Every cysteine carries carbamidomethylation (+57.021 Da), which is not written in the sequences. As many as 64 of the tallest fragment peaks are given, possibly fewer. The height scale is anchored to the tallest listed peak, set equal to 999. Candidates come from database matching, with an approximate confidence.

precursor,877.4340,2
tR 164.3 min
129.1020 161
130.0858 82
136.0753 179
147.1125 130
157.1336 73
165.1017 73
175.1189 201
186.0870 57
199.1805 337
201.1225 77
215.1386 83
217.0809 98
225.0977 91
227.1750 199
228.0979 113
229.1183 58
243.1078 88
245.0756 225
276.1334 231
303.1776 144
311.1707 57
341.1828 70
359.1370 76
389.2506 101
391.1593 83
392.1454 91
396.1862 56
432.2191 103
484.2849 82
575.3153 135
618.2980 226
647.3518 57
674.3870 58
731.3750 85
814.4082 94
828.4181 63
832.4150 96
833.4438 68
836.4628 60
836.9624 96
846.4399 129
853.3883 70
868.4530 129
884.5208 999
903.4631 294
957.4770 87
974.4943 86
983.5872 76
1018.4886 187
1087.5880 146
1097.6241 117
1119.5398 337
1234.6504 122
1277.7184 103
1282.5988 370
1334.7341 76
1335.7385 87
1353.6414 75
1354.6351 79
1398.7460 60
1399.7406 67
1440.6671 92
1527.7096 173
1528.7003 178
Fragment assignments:
147.1125  y1 +K
484.2849  y4 +HSL
647.3518  y5 +Y
846.4399  y7 +AQ
974.4943  y8 +Q
1087.5880  y9 +L
1234.6504  y10 +F
245.0756  b2 +DE
392.1454  b3 +F
129.1020  y1-H2O
130.0858  y1-NH3
828.4181  y7-H2O
957.4770  y8-NH3
217.0809  a2
136.0753  immonium Y
Interpretation: DEFQFLQAQYHSLK [99%]
Elemental formula: C81H116N20O24
Theoretical neutral mass: 1752.8471 Da
Error: +3.6 ppm
Residues the ladder does not order: D1-E2, A8-Q9, H11-L13

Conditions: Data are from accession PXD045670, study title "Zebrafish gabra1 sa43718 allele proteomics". Organism of origin: Danio rerio. TCA precipitation, PreOmics iST tryptic digestion, C18 nanoLC (180 min gradient), Q Exactive Plus DDA top10 positive mode, label-free spectral counts. Conditions of this sample: material: whole brain homogenate. The protease here was trypsin.